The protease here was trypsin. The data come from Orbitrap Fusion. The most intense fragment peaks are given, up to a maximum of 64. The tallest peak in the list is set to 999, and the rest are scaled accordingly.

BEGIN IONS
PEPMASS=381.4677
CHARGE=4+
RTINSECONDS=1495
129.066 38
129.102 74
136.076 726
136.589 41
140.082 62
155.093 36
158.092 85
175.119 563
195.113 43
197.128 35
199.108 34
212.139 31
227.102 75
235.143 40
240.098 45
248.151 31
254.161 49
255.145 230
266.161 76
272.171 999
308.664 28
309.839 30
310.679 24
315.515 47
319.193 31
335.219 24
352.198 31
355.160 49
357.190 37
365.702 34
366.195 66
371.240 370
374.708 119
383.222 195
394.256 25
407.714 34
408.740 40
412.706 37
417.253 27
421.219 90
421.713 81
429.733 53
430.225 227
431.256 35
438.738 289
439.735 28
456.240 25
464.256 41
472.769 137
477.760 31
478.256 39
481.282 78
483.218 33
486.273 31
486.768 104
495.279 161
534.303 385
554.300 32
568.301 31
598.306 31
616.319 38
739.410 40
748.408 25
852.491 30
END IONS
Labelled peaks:
- 175.12: y1
- 272.17: y2
- 136.59: y2++
- 371.24: y3
- 534.30: y4
- 266.16: b2
- 394.26: b3
- 310.68: b5++
- 748.41: b6
- 374.71: b6++
- 438.74: b7++
- 495.28: b8++
- 158.09: y1-NH3
- 254.16: y2-H2O
- 255.15: y2-NH3
- 248.15: b2-H2O
- 365.70: b6-H2O++
- 366.20: b6-NH3++
- 429.73: b7-H2O++
- 430.23: b7-NH3++
- 486.27: b8-H2O++
- 486.77: b8-NH3++
- 568.30: b9-NH3++
- 197.13: int(VP)
- 199.11: int(PE-CO)
- 227.10: int(PE)
- 355.16: int(PEQ)
- 483.22: int(PEQQ)
- 136.08: imm(Y)
Rank 1: HKKPEQQLYVPR (99%)
Elemental formula: C69H111N21O18 | Monoisotopic mass: 1521.8416 Da | Mass error: +0.1 ppm | Share of listed intensity explained: 75% | Order taken from the database: H1-K2, P4-E5